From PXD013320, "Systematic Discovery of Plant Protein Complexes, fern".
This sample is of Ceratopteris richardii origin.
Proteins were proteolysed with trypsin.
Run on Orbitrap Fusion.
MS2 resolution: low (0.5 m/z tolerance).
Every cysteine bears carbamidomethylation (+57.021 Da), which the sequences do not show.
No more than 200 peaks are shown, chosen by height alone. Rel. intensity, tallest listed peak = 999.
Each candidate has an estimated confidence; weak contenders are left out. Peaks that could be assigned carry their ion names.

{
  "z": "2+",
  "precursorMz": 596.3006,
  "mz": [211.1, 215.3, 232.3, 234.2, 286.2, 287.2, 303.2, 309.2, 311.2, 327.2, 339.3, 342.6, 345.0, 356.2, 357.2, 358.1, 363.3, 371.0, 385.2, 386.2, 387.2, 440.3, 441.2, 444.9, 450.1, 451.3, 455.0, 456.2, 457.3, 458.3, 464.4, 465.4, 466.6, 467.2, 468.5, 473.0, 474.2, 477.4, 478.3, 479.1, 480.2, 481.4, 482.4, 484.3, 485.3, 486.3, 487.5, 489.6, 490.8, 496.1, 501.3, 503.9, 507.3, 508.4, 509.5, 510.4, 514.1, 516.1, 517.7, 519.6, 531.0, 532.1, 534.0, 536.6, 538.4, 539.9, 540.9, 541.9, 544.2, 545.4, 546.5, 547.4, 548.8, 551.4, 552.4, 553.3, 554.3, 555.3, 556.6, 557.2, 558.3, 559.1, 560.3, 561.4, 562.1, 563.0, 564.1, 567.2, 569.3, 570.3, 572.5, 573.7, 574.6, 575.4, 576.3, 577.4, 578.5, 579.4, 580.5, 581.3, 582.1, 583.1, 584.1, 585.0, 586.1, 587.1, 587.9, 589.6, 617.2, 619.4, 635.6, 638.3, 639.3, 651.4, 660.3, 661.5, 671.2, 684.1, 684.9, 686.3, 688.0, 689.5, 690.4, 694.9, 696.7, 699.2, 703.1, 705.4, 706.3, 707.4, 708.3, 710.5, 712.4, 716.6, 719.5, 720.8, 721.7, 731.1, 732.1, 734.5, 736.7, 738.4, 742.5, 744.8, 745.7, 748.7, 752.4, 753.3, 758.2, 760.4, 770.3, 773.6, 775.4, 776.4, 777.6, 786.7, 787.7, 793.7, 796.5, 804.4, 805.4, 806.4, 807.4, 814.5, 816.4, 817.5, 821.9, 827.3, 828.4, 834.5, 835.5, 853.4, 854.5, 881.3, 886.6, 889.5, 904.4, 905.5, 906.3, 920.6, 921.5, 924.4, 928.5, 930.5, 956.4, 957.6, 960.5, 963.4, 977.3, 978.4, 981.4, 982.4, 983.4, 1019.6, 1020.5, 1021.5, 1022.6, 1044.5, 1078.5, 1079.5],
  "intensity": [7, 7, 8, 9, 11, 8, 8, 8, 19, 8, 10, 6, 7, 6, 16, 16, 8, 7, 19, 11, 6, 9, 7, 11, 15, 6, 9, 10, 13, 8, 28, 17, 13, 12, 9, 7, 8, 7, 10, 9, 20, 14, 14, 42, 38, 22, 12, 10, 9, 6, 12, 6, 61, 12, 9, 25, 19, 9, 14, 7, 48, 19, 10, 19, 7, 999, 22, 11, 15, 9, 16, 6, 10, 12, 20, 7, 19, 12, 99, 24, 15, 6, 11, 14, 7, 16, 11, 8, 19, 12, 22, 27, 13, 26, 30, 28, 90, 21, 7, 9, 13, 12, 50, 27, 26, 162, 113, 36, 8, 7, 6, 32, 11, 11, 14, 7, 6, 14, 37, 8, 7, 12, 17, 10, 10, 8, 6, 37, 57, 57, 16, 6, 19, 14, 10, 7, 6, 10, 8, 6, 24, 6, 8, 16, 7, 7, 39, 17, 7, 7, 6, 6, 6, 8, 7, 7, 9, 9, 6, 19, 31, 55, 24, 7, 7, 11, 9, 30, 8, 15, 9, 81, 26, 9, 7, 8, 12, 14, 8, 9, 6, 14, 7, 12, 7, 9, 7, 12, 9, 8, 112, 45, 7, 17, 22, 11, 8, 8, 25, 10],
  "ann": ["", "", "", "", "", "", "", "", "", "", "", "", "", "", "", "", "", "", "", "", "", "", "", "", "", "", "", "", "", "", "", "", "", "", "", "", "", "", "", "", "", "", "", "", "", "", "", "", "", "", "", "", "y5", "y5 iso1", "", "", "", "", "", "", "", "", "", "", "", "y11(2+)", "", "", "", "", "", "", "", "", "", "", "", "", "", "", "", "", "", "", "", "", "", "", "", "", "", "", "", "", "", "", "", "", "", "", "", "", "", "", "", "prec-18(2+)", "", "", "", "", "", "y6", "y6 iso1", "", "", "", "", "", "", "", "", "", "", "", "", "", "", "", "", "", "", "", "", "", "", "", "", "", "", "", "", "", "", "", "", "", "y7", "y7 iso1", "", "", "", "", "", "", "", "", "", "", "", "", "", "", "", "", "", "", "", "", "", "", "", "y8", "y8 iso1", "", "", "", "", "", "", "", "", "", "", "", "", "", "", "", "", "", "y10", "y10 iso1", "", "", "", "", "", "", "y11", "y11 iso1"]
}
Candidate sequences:
1. IPGATNMGFAGR, 0.99
Modified residues: none
Intensity explained: 37%
Backbone bonds with an ion: 6 of 11
From protein: SMP-30/Gluconolactonase/LRE-like region domain-containing protein (KP509_20G049800, A0A8T2SF65)
Organism: Ceratopteris richardii
Observed mass: 1190.587 Da
Stretches of unproven order: G3-A4, G8-R12